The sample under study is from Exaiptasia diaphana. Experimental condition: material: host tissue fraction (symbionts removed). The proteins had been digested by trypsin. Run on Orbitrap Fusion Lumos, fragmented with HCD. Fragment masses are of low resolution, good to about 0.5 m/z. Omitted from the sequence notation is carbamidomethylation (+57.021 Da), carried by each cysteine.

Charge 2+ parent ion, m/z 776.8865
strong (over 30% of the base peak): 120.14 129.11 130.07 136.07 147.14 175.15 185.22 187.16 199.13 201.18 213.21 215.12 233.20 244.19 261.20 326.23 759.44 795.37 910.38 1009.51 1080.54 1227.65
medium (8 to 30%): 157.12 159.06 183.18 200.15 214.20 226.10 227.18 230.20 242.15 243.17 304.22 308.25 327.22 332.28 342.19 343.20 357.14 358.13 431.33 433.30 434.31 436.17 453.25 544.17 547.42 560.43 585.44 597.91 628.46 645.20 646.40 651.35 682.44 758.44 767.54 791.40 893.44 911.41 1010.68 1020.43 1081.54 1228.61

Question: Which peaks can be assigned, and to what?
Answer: 120.14 (immonium F), 129.11 (y1-H2O+), 147.14 (y1+), 185.22 (a2+), 213.21 (b2+), 308.25 (b3-H2O+), 326.23 (b3+), 436.17 (y3+), 651.35 (y5+), 758.44 (b7+), 795.37 (y7+), 910.38 (y8+), 911.41 (y8+ isotope), 1009.51 (y9+), 1010.68 (y9+ isotope), 1080.54 (y10+), 1081.54 (y10+ isotope), 1227.65 (y11+), 1228.61 (y11+ isotope)

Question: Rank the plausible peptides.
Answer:
* LVLFAVDGSSQCEK (confident, 99%)